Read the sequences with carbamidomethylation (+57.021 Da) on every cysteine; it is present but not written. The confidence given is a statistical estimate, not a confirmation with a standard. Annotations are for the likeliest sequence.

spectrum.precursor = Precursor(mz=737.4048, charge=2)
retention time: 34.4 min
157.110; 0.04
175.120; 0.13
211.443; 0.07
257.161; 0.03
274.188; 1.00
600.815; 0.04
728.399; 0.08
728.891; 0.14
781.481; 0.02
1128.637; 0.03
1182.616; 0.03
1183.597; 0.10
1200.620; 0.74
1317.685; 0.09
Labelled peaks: y2 = 274.188; b10 = 1200.620; parent-NH3++ = 728.891; y1 = 175.120; b10-NH3 = 1183.597; parent-H2O++ = 728.399; b10++ = 600.815; y1-H2O = 157.110; y2-NH3 = 257.161; b10-H2O = 1182.616
Peptide candidates:
  RPYYHVVVADVR, probability 0.90
Modifications: none | Chemical formula: C68H104N20O17 | Monoisotopic mass: 1472.7888 Da | Precursor mass error: +4.2 ppm | Share of listed intensity explained: 92% | Bond coverage: 2 of 11 | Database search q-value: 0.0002 | Protein match: Small ribosomal subunit protein bS16 (rpsP, Q57B65) | Residues: 15-26 | Neutral mass: 1472.795 Da | Order taken from the database: R1-D10

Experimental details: Taxon: Brucella abortus. The proteins had been digested by trypsin. Acquired on Q Exactive.